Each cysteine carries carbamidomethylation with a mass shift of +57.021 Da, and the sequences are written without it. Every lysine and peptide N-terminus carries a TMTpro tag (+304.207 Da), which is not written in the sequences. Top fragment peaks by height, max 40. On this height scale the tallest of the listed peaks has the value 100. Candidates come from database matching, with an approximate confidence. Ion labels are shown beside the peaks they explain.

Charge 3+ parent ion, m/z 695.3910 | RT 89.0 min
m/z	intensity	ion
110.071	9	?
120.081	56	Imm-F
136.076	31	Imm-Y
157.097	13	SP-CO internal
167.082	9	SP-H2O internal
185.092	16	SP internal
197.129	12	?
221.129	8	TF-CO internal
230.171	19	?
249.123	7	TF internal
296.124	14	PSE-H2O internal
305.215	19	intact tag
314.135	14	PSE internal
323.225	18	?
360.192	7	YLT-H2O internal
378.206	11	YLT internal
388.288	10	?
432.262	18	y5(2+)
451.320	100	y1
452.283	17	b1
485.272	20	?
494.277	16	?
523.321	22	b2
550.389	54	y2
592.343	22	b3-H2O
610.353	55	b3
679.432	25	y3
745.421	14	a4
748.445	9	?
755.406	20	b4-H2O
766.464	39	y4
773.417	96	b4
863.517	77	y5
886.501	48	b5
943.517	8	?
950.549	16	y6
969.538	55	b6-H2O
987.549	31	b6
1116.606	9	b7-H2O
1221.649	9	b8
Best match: FASYLTFSPSEVK
Est. probability: 99%
Next best: -
Mods: only the fixed ones
Monoisotopic mass: 2083.1487 Da
Precursor error: +1.2 ppm
Share of listed intensity explained: 89%
Bonds covered: 12 of 12
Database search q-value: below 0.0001
Protein match: Delta-1-pyrroline-5-carboxylate synthase (Aldh18a1, Q9Z110)
Protein's organism: Mus musculus
Neutral mass: 2083.151 Da

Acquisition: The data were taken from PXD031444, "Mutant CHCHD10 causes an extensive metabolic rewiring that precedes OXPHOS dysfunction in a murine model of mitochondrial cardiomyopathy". The sample was taken from Mus musculus. Proteins were cut into peptides with trypsin. Peptides were fragmented with HCD and the spectra were recorded on Orbitrap Fusion Lumos.